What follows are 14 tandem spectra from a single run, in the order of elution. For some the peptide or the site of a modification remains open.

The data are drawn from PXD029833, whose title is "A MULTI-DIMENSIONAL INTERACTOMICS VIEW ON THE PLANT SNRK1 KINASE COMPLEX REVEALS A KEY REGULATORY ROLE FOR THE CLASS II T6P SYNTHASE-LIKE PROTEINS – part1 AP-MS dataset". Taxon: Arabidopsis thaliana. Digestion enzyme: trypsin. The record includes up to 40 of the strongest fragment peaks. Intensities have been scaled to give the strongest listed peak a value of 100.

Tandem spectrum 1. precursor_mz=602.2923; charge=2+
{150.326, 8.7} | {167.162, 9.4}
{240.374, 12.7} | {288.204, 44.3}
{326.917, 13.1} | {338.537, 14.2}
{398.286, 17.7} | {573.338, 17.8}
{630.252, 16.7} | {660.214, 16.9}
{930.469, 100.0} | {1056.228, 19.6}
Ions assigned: none made
Suggested sequence: unidentified

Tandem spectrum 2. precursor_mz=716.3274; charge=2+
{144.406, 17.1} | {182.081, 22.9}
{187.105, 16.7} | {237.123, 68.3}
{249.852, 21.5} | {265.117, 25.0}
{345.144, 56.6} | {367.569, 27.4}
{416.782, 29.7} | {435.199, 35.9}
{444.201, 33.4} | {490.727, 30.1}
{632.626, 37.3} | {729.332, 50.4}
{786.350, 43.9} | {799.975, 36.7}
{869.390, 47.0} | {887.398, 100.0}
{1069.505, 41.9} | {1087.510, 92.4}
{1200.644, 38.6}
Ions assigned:
182.081: y1 +Y
345.144: y2 +Y
729.332: b6
786.350: b7 +G
887.398: b8 +T
444.201: b8^2+
1087.510: b10 +VT
869.390: b8-18
435.199: b8-18^2+
1069.505: b10-18
237.123: int. TY-28
265.117: int. TY
Suggested sequence: NRTQNDGTVTYY (good, 90%)

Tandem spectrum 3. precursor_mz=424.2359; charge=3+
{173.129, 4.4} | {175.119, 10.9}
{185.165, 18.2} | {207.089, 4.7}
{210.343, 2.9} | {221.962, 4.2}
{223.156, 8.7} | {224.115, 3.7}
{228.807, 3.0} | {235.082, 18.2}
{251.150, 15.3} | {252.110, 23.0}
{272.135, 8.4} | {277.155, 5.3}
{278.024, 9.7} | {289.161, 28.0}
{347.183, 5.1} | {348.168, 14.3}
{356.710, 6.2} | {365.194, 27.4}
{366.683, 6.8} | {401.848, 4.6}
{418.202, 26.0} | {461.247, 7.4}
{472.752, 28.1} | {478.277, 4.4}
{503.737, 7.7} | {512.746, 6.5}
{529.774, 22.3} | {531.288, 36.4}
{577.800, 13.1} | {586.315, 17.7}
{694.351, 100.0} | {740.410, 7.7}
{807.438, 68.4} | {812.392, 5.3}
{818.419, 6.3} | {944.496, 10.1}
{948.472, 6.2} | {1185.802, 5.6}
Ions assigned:
175.119: y1 +R
289.161: y2 +N
418.202: y3 +E
531.288: y4 +I
694.351: y5 +Y
807.438: y6 +L
944.496: y7 +H
472.752: y7^2+
529.774: y8^2+ +N
586.315: y9^2+ +L
740.410: b6
272.135: y2-17
577.800: y9-17^2+
185.165: a2
223.156: int. HL-28
224.115: int. NH-28
251.150: int. HL
252.110: int. NH
277.155: int. LY
365.194: int. LNH
478.277: int. LNHL
Suggested sequence: VLNHLYIENR (firm, 99%)

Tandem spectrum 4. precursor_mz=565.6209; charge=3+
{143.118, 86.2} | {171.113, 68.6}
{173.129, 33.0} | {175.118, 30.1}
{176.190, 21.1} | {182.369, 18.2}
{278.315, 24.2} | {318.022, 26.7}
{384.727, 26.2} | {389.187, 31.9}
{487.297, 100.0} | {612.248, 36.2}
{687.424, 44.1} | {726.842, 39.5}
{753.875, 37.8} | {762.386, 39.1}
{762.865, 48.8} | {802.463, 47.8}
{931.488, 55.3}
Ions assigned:
175.118: y1 +R
487.297: y4 +PSK
687.424: y6 +SL
931.488: y8 +ED
726.842: y13^2+
762.386: y14^2+ +A
171.113: b2 +GL
143.118: a2
Suggested sequence: GLASM[+15.9949]SSLEDSLPSKR via the M+1 peak (good, 90%)

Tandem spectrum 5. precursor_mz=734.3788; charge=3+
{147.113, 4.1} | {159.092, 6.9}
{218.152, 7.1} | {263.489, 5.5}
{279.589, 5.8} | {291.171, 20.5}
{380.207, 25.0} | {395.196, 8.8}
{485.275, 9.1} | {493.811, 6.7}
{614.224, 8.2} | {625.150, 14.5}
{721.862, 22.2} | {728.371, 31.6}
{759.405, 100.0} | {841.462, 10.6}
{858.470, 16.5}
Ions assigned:
147.113: y1 +K
218.152: y2 +A
759.405: y7
380.207: y7^2+
858.470: y8 +V
485.275: b4
728.371: b6 +GW
841.462: b7 +L
721.862: b13^2+
395.196: int. PPAE
159.092: Imm-W
Suggested sequence: KLQDGWLSN[+0.9840]GDKVPPAEFAK (good, 90%)

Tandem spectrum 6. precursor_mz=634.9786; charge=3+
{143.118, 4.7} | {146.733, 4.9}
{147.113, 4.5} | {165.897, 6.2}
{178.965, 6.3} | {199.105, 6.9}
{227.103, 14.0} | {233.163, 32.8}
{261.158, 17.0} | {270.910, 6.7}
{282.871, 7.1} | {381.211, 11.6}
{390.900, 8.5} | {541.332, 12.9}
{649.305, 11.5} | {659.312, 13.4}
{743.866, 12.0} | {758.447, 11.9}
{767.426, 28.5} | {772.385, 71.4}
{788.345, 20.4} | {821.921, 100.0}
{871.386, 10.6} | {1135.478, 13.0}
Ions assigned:
147.113: y1 +K
381.211: y3 +FS
659.312: y5 +DY
788.345: y6 +E
1135.478: y9 +LSM[+15.9949]
541.332: b5
767.426: b7 +PE
871.386: y7-64
Suggested sequence: LKEGIPELSM[+15.9949]EDYFSK via the M+1 peak (good, 90%)

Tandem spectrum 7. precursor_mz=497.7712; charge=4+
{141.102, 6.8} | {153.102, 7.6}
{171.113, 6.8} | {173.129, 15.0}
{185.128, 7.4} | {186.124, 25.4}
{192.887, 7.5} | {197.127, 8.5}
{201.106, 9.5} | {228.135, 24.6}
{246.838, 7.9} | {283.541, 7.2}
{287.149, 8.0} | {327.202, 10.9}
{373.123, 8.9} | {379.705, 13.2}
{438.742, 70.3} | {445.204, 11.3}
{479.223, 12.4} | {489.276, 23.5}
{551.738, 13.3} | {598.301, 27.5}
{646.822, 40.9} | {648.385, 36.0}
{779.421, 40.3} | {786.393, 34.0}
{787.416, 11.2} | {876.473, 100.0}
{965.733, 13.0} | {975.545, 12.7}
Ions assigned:
648.385: y5
779.421: y6 +M
876.473: y7 +P
438.742: y7^2+
975.545: y8 +V
786.393: b8
171.113: int. GL
197.127: int. VP
228.135: int. IN
327.202: int. INV
Suggested sequence: LDKN[+0.9840]GSGLINVPMTFRPK (good, 85%)

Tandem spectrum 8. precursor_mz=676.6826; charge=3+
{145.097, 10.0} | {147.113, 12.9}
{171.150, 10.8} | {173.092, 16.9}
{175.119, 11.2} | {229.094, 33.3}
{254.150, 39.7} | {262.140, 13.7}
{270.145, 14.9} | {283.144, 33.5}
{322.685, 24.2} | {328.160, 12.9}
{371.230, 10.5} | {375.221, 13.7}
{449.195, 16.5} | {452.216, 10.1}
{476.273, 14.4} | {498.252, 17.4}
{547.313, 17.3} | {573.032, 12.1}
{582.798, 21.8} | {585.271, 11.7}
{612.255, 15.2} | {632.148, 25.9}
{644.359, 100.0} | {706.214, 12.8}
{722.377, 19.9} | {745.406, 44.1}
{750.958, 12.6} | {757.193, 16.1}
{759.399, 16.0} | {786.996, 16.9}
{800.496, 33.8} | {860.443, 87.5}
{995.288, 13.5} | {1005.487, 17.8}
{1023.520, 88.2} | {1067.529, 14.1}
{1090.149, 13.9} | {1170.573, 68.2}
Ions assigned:
147.113: y1 +K
262.140: y2 +D
375.221: y3 +L
476.273: y4 +T
547.313: y5 +A
644.359: y6 +P
322.685: y6^2+
745.406: y7 +T
860.443: y8 +D
1170.573: y10 +FY
173.092: b2 +AT
371.230: b4 +VV
1005.487: y9-18
254.150: b3-18
145.097: a2
270.145: int. TPA
Suggested sequence: ATVVQASTVFYDTPATLDK via the M+1 peak (firm, 99%)

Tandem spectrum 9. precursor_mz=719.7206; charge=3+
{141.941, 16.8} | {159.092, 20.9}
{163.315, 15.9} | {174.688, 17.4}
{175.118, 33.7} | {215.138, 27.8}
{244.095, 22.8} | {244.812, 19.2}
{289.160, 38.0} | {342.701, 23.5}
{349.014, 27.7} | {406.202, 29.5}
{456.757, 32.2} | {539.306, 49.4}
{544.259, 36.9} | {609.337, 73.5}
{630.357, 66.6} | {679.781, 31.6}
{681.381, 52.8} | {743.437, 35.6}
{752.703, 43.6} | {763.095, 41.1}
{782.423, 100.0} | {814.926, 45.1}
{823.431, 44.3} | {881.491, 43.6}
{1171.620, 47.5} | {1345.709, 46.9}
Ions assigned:
175.118: y1 +R
539.306: y5
681.381: y7 +AA
782.423: y8 +T
881.491: y9 +V
1345.709: y13
456.757: b8^2+
159.092: Imm-W
Suggested sequence: LRGQAWVTFSEVTAAGHAVR via the M+1 peak (good, 90%)

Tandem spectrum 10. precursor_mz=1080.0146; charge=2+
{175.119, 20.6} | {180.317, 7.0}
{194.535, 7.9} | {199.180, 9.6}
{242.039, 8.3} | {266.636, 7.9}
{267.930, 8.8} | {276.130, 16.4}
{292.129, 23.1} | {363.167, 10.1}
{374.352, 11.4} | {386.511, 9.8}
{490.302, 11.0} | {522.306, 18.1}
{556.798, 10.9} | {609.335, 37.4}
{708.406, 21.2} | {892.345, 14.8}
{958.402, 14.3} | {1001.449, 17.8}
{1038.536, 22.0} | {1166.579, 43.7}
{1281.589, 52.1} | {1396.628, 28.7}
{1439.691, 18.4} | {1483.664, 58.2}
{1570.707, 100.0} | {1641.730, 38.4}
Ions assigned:
175.119: y1 +R
522.306: y4 +AYL
609.335: y5 +S
708.406: y6 +V
1038.536: y9 +SQD
1166.579: y11 +GA
1281.589: y12 +N[+0.9840]
1396.628: y13 +D
1483.664: y14 +S
1570.707: y15 +S
1641.730: y16 +A
958.402: y19-17^2+
199.180: a2
292.129: int. SGF
363.167: int. SGFA
Suggested sequence: LLSGFASSDN[+0.9840]GASQDVSAYLR (firm, 99%)

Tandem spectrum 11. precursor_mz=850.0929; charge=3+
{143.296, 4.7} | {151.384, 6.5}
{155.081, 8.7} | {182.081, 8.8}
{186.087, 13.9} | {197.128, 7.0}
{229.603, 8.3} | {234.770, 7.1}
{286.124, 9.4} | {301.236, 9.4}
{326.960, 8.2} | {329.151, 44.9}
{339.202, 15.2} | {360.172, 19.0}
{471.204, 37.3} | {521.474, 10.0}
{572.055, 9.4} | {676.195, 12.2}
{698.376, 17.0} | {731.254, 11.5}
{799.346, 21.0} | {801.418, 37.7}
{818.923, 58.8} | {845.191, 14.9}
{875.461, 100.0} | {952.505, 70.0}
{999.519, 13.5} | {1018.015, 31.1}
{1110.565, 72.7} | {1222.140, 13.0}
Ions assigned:
182.081: y1 +Y
329.151: y2 +F
799.346: y7
698.376: b6
818.923: b14^2+
875.461: b15^2+ +L
952.505: b17^2+ +PG
1018.015: b18^2+ +M
1110.565: b20^2+ +GQ
155.081: int. PG
186.087: int. GQ
286.124: int. PGM
339.202: int. PLQ
471.204: int. PGMGQ
Suggested sequence: KPETEIKPLQLDEDLPGMGQFY (good, 90%)

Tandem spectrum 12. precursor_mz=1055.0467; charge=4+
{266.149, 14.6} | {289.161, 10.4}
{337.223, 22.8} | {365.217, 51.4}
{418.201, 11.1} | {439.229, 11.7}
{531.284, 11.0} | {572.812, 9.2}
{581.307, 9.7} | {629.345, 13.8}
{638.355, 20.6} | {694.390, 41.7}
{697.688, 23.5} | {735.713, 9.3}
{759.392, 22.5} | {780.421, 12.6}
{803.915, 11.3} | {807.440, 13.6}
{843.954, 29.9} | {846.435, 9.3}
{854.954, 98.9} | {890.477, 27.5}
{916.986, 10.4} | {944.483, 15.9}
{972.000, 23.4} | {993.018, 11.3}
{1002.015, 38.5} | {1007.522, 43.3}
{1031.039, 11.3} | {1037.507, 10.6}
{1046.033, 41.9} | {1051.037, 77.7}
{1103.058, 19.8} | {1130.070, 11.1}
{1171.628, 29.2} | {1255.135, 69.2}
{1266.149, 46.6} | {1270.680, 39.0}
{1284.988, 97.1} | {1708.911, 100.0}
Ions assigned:
289.161: y2 +NR
418.201: y3 +E
531.284: y4 +I
807.440: y6 +LY
944.483: y7 +H
1171.628: y9 +LN
1270.680: y10 +V
1708.911: y14
854.954: y14^2+
890.477: y15^2+ +A
972.000: y16^2+ +Y
1007.522: y17^2+ +A
1266.149: y22^2+
1284.988: y34^3+
266.149: b3 +PPA
365.217: b4 +V
581.307: b11^2+
694.390: b13^2+ +LL
843.954: b16^2+ +GNQ
1046.033: b20^2+
697.688: b20^3+
1255.135: b24^2+
846.435: y14-17^2+
629.345: b12-17^2+
1037.507: b20-17^2+
337.223: a4
439.229: int. PQNV
Suggested sequence: PPAVPPHLQHSLLGNQGSMELAYAPQNVVLNHLYIENR (good, 90%)

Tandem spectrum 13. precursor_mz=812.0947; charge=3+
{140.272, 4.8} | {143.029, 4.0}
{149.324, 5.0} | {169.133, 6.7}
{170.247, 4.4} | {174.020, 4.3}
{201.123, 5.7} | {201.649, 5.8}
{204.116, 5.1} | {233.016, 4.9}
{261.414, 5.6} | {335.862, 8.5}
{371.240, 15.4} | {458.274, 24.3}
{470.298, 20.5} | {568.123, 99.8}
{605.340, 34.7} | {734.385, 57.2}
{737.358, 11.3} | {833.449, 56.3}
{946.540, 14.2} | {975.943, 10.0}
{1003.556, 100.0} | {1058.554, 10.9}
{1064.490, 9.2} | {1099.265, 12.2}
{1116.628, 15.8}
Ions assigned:
371.240: y3 +PVR
458.274: y4 +S
605.340: y5 +F
734.385: y6 +E
833.449: y7 +V
946.540: y8 +L
1003.556: y9 +G
1116.628: y10 +I
470.298: b4
1058.554: b10
201.123: a2
Suggested sequence: DLKLPVN[+0.9840]GYGMEIGLVEFSPVR (good, 90%)

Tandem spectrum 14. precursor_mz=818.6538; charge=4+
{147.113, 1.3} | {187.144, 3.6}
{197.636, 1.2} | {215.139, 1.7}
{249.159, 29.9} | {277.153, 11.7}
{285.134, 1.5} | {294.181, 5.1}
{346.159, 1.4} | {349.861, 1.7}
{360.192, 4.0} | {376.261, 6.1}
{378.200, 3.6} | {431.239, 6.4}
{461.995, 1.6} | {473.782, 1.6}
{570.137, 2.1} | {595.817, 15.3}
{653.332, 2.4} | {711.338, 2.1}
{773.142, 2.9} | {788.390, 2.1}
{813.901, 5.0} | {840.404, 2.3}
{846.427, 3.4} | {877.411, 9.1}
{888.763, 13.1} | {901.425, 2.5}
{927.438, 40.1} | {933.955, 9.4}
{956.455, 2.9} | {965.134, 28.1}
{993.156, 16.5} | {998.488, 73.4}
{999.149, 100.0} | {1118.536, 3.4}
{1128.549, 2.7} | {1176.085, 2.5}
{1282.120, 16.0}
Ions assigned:
147.113: y1 +K
294.181: y2 +F
431.239: y3 +H
653.332: y10^2+
877.411: y14^2+
933.955: y15^2+ +L
927.438: y23^3+
965.134: y24^3+ +L
277.153: b2 +YL
378.200: b3 +T
993.156: b25^3+
360.192: b3-18
788.390: b7-18
249.159: a2
813.901: prec-18^4+
187.144: int. LT-28
215.139: int. LT
285.134: int. HF
Suggested sequence: YLTLDEADRLVDLGFEDDIREVFDHFK via the M+1 peak (good, 90%)